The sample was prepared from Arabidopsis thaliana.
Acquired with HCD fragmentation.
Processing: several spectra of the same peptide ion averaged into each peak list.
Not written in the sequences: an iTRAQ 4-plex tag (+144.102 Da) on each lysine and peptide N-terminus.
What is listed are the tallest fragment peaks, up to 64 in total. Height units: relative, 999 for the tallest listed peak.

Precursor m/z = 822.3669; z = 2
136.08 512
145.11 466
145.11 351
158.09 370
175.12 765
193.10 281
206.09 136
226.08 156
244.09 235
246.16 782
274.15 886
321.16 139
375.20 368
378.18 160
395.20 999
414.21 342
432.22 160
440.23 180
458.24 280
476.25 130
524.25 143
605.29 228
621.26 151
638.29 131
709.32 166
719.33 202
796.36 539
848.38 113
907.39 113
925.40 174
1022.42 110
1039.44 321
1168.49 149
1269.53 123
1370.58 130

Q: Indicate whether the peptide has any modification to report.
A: No reportable modification.

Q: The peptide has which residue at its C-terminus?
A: The residue is arginine (R).

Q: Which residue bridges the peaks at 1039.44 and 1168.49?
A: That is a gap of 129.05, so it matches glutamate (E) (residue mass 129.04).

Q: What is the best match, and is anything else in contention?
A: ETTENESANEGYR
Confidence: 0.99
Also possible: none in contention

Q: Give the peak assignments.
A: y1+ = 175.12, y3+ = 395.20, y4+ = 524.25, y5+ = 638.29, y6+ = 709.32, y7+ = 796.36, y8+ = 925.40, y9+ = 1039.44, y10+ = 1168.49, y11+ = 1269.53, y12+ = 1370.58, b1+ = 274.15, b2+ = 375.20, b3+ = 476.25, b4+ = 605.29, b5+ = 719.33, b6+ = 848.38, y1-NH3+ = 158.09, y2-NH3+ = 321.16, y3-NH3+ = 378.18, y5-NH3+ = 621.26, y8-H2O+ = 907.39, y9-NH3+ = 1022.42, b3-H2O+ = 458.24, a1+ = 246.16, int EN-H2O = 226.08, int EN = 244.09, Imm-Y = 136.08, tag ion = 145.11

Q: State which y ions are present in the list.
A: y1, y3, y4, y5, y6, y7, y8, y9, y10, y11 and y12.

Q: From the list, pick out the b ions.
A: b1, b2, b3, b4, b5 and b6.

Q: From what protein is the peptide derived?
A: Photosystem II protein D1 (psbA, P83755), residues 226 to 238.

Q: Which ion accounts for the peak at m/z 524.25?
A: The signal at m/z 524.25 is annotated y4+: the last 4 residues (EGYR), charge 1+.